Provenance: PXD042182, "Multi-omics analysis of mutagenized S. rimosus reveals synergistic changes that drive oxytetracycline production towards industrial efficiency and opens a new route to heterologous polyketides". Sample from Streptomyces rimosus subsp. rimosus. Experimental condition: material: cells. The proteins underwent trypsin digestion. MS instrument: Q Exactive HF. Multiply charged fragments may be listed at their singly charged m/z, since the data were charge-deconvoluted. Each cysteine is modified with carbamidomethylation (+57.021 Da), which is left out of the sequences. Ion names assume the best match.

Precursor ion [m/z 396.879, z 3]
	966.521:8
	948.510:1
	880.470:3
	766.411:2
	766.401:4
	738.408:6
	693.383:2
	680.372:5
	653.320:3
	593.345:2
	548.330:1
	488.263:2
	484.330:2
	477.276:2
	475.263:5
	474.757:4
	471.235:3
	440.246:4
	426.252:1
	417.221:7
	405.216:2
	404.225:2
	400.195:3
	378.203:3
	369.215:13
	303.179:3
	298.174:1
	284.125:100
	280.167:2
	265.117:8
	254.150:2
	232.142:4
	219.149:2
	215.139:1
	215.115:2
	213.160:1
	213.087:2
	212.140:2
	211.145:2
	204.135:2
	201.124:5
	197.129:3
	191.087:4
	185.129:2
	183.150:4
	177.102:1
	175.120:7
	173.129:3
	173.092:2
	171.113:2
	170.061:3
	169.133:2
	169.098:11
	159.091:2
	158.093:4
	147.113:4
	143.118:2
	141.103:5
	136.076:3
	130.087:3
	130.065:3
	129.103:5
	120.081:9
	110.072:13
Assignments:
175.120,y1 +R
232.142,y2 +G
404.225,y4 +AT
475.263,y5 +A
158.093,y1-NH3
215.115,y2-NH3
213.087,b2-H2O
284.125,b3-H2O
Top candidate: TEALDALAATGR
How sure: very likely
Could also be: none in contention
Modified residues: none; Matched intensity: 38%; Backbone bonds with an ion: 4 of 11; Protein's organism: Streptomyces rimosus; Measured neutral mass: 1187.615 Da; Residues whose order the peaks leave open: T1-L7, A9-T10